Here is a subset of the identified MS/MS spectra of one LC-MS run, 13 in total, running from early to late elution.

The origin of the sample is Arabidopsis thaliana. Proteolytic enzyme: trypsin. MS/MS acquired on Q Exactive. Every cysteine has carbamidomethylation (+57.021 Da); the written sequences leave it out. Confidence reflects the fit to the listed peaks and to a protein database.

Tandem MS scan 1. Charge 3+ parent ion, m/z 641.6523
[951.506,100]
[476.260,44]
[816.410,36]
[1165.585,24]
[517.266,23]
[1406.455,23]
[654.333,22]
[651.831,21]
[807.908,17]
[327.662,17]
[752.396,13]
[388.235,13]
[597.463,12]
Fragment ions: 388.235 (y3) | 476.260 (y8^2) | 517.266 (y4) | 651.831 (y11^2) | 654.333 (y5) | 807.908 (y14-NH3^2) | 816.410 (y14^2) | 951.506 (y8) | 1165.585 (y10)
Interpretation: YQETVHDVPSLHEVNR [probable, 90%]
Precursor mass error: +3.5 ppm | Observed mass: 1921.935 Da | Residues whose order the peaks leave open: Y1-Q2, E3-V5, D7-V8, P9-L11, V14-R16

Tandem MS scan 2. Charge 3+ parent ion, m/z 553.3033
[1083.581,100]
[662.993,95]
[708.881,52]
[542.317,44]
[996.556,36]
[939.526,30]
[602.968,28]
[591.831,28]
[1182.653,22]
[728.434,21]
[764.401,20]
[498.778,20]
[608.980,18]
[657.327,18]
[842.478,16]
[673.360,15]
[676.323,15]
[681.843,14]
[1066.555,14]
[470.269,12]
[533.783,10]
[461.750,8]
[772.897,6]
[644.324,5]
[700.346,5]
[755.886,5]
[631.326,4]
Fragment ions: 461.750 (y9-NH3^2) | 470.269 (y9^2) | 498.778 (y10^2) | 533.783 (y11-NH3^2) | 591.831 (y12^2) | 673.360 (y13^2) | 708.881 (y14^2) | 728.434 (y7) | 764.401 (y15-NH3^2) | 842.478 (y8) | 939.526 (y9) | 996.556 (y10) | 1066.555 (y11-NH3) | 1083.581 (y11) | 1182.653 (y12)
Interpretation: LQAYVSGPNGEGPLKK [secure, 99%]
Precursor mass error: +2.7 ppm | Observed mass: 1656.888 Da | Residues whose order the peaks leave open: L1-Q2, G10-K16

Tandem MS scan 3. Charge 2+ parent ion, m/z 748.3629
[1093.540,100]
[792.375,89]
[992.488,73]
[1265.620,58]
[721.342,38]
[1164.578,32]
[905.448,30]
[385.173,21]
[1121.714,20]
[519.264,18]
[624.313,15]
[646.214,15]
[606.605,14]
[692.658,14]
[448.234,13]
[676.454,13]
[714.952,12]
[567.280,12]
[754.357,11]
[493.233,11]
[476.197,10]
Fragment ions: 385.173 (b4-H2O) | 448.234 (y4) | 624.313 (y13-H2O^2) | 721.342 (y7) | 792.375 (y8) | 905.448 (y9) | 992.488 (y10) | 1093.540 (y11) | 1164.578 (y12) | 1265.620 (y13)
Interpretation: TETATSLASDAEATK [secure, 99%]
Precursor mass error: +4.2 ppm | Observed mass: 1494.711 Da | Residues whose order the peaks leave open: T1-E2, S9-A11, E12-K15

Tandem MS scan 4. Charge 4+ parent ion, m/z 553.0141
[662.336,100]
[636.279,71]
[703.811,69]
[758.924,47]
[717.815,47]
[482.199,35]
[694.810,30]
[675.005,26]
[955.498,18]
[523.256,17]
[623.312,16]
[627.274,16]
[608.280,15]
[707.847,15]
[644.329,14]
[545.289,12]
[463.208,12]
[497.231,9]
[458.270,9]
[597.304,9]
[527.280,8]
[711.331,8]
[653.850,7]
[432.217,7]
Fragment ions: 432.217 (b4) | 527.280 (b5-H2O) | 545.289 (b5) | 627.274 (b12-H2O^2) | 636.279 (b12^2) | 644.329 (y6-H2O) | 662.336 (y6) | 711.331 (y13^2) | 717.815 (b13^2)
Interpretation: KTDSIENSSHDGYLGEELSK [probable, 90%]
Precursor mass error: +4.1 ppm | Observed mass: 2208.027 Da | Residues whose order the peaks leave open: K1-S4, E6-N7, S8-G12, G15-K20

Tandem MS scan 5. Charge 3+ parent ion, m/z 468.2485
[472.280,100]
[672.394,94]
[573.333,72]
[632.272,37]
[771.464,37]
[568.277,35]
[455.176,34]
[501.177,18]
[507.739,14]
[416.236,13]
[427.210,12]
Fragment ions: 472.280 (y4) | 501.177 (b6-H2O) | 568.277 (b7-CH4SO) | 573.333 (y5) | 632.272 (b7) | 672.394 (y6) | 771.464 (y7)
Interpretation: GM(+15.99)AGGEIVVTPVEK [probable, 90%]
Precursor mass error: +4.5 ppm | Observed mass: 1401.724 Da | Residues whose order the peaks leave open: G1-I7, P11-K14

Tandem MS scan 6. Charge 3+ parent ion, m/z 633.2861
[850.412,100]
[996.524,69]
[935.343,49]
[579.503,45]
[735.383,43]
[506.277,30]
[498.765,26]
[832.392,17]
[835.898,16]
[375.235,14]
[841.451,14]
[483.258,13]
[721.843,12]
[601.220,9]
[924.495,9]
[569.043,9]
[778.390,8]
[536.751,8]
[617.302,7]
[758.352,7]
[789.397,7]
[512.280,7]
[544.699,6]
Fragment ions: 375.235 (y3) | 506.277 (y4) | 601.220 (b6) | 617.302 (y5-NH3) | 735.383 (y6) | 832.392 (y7-H2O) | 850.412 (y7) | 935.343 (b9)
Interpretation: SSSSHDYNGIDTQMSIR [probable, 90%]
Precursor mass error: +4.9 ppm | Observed mass: 1896.836 Da | Residues whose order the peaks leave open: S1-D6, Y7-G9, T12-Q13, S15-R17

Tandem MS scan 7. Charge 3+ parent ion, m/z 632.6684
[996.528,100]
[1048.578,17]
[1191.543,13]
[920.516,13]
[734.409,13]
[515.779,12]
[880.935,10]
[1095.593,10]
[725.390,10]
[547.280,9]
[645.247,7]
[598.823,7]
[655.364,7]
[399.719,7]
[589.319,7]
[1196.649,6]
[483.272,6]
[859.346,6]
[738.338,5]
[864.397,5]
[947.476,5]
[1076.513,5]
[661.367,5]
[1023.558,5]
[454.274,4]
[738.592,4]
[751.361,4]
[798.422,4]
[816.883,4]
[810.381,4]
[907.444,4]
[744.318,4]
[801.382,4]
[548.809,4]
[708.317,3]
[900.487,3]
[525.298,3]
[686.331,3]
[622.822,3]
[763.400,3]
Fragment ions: 399.719 (y7^2) | 598.823 (y11^2) | 655.364 (y12^2) | 661.367 (y6) | 725.390 (y14-H2O^2) | 734.409 (y14^2) | 798.422 (y7) | 900.487 (b9) | 996.528 (y9) | 1095.593 (y10) | 1196.649 (y11)
Interpretation: EAEVGTLTVPTHSSQIAR [probable, 90%]
Precursor mass error: +4.5 ppm | Observed mass: 1894.983 Da | Residues whose order the peaks leave open: E1-V4, G5-T6, P10-T11, S13-R18

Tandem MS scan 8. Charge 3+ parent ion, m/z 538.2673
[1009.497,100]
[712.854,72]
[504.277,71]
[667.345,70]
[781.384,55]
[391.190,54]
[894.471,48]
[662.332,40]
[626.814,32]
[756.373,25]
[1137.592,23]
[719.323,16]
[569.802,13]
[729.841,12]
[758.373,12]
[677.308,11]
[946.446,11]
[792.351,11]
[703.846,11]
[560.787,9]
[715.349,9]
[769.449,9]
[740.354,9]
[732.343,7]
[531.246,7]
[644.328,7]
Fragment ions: 391.190 (y3) | 504.277 (y4) | 560.787 (y9-NH3^2) | 626.814 (y10^2) | 662.332 (y11^2) | 667.345 (y5) | 703.846 (y12-H2O^2) | 712.854 (y12^2) | 719.323 (b7) | 756.373 (y13^2) | 781.384 (y6) | 894.471 (y7) | 946.446 (b9) | 1009.497 (y8) | 1137.592 (y9)
Interpretation: TSTADKDLNYLESR [secure, 99%]
Precursor mass error: +3.7 ppm | Observed mass: 1611.780 Da | Residues whose order the peaks leave open: E12-R14

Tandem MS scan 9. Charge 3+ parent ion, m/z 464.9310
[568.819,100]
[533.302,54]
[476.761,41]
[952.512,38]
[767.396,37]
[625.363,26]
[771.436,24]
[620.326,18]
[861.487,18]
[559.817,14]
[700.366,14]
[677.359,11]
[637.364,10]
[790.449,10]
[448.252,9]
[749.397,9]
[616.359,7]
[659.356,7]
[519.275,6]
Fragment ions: 448.252 (y7^2) | 476.761 (y8^2) | 519.275 (y4) | 533.302 (y9^2) | 559.817 (y10-H2O^2) | 568.819 (y10^2) | 616.359 (y11-H2O^2) | 620.326 (y5) | 625.363 (y11^2) | 767.396 (y6) | 952.512 (y8)
Interpretation: (+42.01)-TIALGKFTKDEK [secure, 99%]
Precursor mass error: +3.7 ppm | Observed mass: 1391.771 Da | Residues whose order the peaks leave open: K9-K12

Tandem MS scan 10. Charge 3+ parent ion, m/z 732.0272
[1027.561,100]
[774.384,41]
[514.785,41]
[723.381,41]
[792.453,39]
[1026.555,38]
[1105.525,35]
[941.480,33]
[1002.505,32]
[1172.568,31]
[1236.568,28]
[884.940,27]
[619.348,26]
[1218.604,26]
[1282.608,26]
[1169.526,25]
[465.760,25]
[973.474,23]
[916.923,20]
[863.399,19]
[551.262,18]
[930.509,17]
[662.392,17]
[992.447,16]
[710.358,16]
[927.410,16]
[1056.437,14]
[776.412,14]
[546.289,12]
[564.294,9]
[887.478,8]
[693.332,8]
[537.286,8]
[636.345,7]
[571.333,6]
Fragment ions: 564.294 (y4) | 693.332 (y5) | 863.399 (y7-CH4SO) | 884.940 (y15-CH4SO^2) | 916.923 (y15^2) | 927.410 (y7) | 941.480 (y16-CH4SO^2) | 973.474 (y16^2) | 992.447 (y8-CH4SO) | 1056.437 (y8) | 1105.525 (y9-CH4SO) | 1169.526 (y9) | 1218.604 (y10-CH4SO) | 1282.608 (y10)
Interpretation: TFLGQDLHLLESM(+15.99)EFNQR [probable, 90%]
Precursor mass error: +3.3 ppm | Observed mass: 2193.060 Da | Residues whose order the peaks leave open: T1-F2, G4-H8, S12-M13, F15-R18

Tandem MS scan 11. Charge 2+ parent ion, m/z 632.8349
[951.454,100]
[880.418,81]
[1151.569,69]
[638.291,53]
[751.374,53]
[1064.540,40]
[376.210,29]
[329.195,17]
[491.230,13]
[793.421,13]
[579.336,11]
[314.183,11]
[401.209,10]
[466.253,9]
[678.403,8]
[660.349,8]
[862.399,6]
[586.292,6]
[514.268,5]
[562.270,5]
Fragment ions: 638.291 (y5) | 751.374 (y6) | 880.418 (y7) | 951.454 (y8) | 1064.540 (y9) | 1151.569 (y10)
Interpretation: ISLAELFDSNR [secure, 99%]
Precursor mass error: +7.4 ppm | Observed mass: 1263.655 Da | Residues whose order the peaks leave open: F7-R11

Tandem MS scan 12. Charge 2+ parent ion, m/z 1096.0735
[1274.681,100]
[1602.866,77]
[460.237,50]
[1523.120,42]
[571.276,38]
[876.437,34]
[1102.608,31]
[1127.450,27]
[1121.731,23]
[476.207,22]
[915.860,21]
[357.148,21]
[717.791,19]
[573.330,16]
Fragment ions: 357.148 (b4-H2O) | 460.237 (y4) | 476.207 (b5) | 571.276 (b6-H2O) | 573.330 (y5) | 876.437 (y8) | 1102.608 (y10) | 1274.681 (y12) | 1602.866 (y15)
Interpretation: SDTATISQLTALLTSDLPESK [probable, 90%]
Precursor mass error: +2.6 ppm | Observed mass: 2190.132 Da | Residues whose order the peaks leave open: S1-T5, S7-L9, T10-A11, T14-D16, P18-K21

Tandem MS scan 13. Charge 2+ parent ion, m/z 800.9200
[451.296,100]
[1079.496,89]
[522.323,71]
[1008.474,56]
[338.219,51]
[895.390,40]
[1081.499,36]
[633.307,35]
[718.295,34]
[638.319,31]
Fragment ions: 451.296 (b4) | 522.323 (b5) | 895.390 (y8) | 1008.474 (y9) | 1079.496 (y10)
Interpretation: (-17.03)-QLLLAAIDM(+15.99)VDANSK [probable, 90%]
Precursor mass error: +4.8 ppm | Observed mass: 1599.825 Da | Residues whose order the peaks leave open: Q1-L4, D8-K15